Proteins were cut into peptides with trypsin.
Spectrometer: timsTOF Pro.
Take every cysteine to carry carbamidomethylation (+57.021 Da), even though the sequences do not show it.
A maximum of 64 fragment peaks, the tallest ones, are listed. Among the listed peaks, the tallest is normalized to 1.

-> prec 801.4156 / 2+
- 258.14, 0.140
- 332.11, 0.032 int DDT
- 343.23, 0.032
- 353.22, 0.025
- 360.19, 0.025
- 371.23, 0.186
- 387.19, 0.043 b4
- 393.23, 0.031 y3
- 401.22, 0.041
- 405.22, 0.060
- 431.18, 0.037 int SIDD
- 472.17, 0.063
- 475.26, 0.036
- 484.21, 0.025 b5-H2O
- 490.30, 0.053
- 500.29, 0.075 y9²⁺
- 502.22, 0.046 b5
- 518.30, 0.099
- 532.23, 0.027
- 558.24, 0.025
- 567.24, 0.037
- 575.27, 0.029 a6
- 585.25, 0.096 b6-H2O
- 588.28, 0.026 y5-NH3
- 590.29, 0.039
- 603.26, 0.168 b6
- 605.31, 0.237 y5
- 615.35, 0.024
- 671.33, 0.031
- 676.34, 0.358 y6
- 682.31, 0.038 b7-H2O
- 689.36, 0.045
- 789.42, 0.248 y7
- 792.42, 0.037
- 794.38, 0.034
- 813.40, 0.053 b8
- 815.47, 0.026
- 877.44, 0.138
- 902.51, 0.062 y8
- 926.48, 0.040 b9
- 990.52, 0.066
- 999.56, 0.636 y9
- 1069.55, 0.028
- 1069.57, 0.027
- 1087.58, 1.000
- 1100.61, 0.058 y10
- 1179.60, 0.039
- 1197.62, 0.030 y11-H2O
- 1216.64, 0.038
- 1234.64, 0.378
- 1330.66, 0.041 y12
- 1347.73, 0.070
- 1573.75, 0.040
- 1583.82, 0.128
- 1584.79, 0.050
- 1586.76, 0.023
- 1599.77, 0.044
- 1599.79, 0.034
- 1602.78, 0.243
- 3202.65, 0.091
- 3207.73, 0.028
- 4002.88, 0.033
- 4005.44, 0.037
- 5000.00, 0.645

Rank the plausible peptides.
1. ASIDDTPIIAPDAFR [high]

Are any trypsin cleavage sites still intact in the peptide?
None present.

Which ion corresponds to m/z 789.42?
Assignment for m/z 789.42: y7, i.e. the last 7 residues (IAPDAFR), charge 1+.